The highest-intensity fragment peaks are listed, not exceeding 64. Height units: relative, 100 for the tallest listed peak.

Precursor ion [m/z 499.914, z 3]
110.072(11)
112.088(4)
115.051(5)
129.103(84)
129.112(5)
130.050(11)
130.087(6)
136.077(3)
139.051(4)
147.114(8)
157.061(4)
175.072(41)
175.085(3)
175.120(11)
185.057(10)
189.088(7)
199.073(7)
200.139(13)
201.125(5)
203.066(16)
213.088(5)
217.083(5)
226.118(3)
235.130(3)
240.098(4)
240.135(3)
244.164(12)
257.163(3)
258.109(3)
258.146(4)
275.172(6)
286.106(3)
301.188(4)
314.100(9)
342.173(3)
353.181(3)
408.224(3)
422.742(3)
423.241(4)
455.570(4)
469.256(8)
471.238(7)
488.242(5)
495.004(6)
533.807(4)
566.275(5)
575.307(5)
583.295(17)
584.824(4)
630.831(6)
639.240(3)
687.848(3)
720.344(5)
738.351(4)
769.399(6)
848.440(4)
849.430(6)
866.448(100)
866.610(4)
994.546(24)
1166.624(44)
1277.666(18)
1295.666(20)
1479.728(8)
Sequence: DSETAKPSVNGHQK
Probability correct: 99%
Lower-ranked matches: none found
Formula: C61H100N20O24 | Calculated monoisotopic mass: 1496.7219 Da | Intensity explained: 75% | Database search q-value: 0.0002 | Precursor neutral mass: 1496.720 Da | Order not fixed by the main ion series: D1-S2, T4-A5, S8-V9, G11-H12
Peaks accounted for: {"866.448": "y8", "129.103": "y1-H2O", "1166.624": "y11", "175.072": "a2", "994.546": "y9", "1295.666": "y12", "1277.666": "y12-H2O", "583.295": "y5", "203.066": "b2", "200.139": "AK internal", "110.072": "immonium H", "185.057": "b2-H2O", "314.100": "b3-H2O", "469.256": "y4", "147.114": "y1", "199.073": "SE-H2O internal", "189.088": "SE-CO internal", "849.430": "y8-NH3", "275.172": "y2", "130.087": "y1-NH3", "769.399": "y7", "566.275": "y5-NH3", "575.307": "y11-NH3^2", "217.083": "SE internal", "258.146": "y2-NH3", "301.188": "TAK internal", "848.440": "y8-H2O", "257.163": "y2-H2O", "235.130": "y4^2"}

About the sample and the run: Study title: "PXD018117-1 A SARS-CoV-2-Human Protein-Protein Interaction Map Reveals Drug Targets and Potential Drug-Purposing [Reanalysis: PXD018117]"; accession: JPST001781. The digestion used trypsin. Note that the instrument was Q Exactive Plus.